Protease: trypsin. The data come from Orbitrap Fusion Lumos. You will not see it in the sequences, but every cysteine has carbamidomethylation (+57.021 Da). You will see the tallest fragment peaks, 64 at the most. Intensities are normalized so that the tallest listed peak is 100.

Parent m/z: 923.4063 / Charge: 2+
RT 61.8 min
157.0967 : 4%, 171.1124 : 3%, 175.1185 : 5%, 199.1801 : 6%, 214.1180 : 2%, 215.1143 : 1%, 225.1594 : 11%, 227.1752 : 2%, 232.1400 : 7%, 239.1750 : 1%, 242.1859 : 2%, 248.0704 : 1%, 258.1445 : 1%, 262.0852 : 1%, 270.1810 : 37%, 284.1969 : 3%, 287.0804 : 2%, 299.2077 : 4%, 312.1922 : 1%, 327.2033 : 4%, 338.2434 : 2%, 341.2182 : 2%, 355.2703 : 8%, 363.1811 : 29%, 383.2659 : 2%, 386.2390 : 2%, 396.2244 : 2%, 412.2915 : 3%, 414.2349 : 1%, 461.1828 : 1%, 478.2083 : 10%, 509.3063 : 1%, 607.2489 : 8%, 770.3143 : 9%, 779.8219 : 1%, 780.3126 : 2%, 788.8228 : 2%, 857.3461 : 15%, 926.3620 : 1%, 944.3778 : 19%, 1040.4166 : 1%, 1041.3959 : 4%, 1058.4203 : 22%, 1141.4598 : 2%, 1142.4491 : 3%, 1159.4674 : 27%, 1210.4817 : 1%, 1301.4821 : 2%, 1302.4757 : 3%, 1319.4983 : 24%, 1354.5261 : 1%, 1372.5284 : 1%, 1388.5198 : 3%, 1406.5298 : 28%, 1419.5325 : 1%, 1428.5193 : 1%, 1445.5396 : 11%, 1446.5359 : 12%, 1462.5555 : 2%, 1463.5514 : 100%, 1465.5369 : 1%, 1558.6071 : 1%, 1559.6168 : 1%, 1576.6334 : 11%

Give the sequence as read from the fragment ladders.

Precursor m/z = 923.4063, charge = 2+, neutral mass = 1844.798 Da.

y ladder, starting at 19.018 for water plus a proton, read from the C-terminus:
y1 175.1185: +156.1007 = R
y2 232.1400: +57.0215 = G
y3 363.1811: +131.0411 = M
y4 478.2083: +115.0272 = D
y5 607.2489: +129.0406 = E
y6 770.3143: +163.0654 = Y
y7 857.3461: +87.0318 = S
y8 944.3778: +87.0317 = S
y9 1058.4203: +114.0425 = N
y10 1159.4674: +101.0471 = T
y11 1319.4983: +160.0309 = C(+57.02)
y12 1406.5298: +87.0315 = S
y13 1463.5514: +57.0216 = G
y14 1576.6334: +113.0820 = L/I
Between the last y ion and the whole peptide (MH+): 269.17 = possibly L/I + R (order not shown)

b ions read from the N-terminal end; the starting point is a proton (1.007):
b 157.0967: +156.0894 = possibly R, or G + V (order not shown)
b 270.1810: +113.0843 = L/I
b 383.2659: +113.0849 = L/I

Reading, N- to C-terminus: [gap 156.0894]LLGSCTNSSYEDMGR (unresolved stretches are given as masses). L is written for L/I.

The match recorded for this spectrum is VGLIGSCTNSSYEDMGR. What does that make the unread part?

VG weighs 156.090, for the gap of 156.0894.
The whole peptide comes to 1844.803 Da, against 1844.798 measured.

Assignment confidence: 99%
Peak annotations: 175.12 (y1); 232.14 (y2); 363.18 (y3); 478.21 (y4); 607.25 (y5); 770.31 (y6); 857.35 (y7); 944.38 (y8); 1058.42 (y9); 1159.47 (y10); 1319.50 (y11); 1406.53 (y12); 1463.55 (y13); 1576.63 (y14); 788.82 (y14(2+)); 157.10 (b2); 270.18 (b3); 383.27 (b4); 215.11 (y2-17); 461.18 (y4-17); 926.36 (y8-18); 1040.42 (y9-18); 1041.40 (y9-17); 1141.46 (y10-18); 1142.45 (y10-17); 1301.48 (y11-18); 1302.48 (y11-17); 1388.52 (y12-18); 1445.54 (y13-18); 1446.54 (y13-17); 1559.62 (y14-17); 779.82 (y14-18(2+)); 780.31 (y14-17(2+)); 509.31 (b6-18); 242.19 (a3); 355.27 (a4); 171.11 (internal-GL); 199.18 (internal-LI-28); 227.18 (internal-LI); 248.07 (internal-SC); 258.14 (internal-IGS); 262.09 (internal-CT); 284.20 (internal-GLI); 341.22 (internal-GLIG)